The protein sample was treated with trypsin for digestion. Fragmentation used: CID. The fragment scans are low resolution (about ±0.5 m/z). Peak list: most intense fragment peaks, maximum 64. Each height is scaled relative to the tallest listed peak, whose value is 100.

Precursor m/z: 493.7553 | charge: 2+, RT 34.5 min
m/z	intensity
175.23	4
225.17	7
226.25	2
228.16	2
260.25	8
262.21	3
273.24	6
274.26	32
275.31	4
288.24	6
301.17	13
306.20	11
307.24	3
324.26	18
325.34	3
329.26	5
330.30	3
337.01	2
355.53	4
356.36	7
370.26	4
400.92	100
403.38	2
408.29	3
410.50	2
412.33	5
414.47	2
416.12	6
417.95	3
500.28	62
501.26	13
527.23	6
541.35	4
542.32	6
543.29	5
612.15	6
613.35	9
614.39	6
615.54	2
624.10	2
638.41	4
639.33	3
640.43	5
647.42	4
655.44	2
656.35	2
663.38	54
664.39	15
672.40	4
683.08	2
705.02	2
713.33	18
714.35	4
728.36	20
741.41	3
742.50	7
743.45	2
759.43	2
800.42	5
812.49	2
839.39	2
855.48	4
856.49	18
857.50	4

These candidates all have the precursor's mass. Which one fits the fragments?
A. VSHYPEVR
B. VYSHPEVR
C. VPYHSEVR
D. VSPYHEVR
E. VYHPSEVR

A fits best. The b and y ion matches total 10 for A, 6 for B, 5 for C, 7 for D and 5 for E.

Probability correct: 99%
Peak labels: 175.23: y1; 274.26: y2; 306.20: b3-H2O; 324.26: b3; 400.92: y6++; 403.38: y3; 500.28: y4; 501.26: y4 isotope; 663.38: y5; 664.39: y5 isotope; 713.33: b6; 714.35: b6 isotope; 800.42: y6; 812.49: b7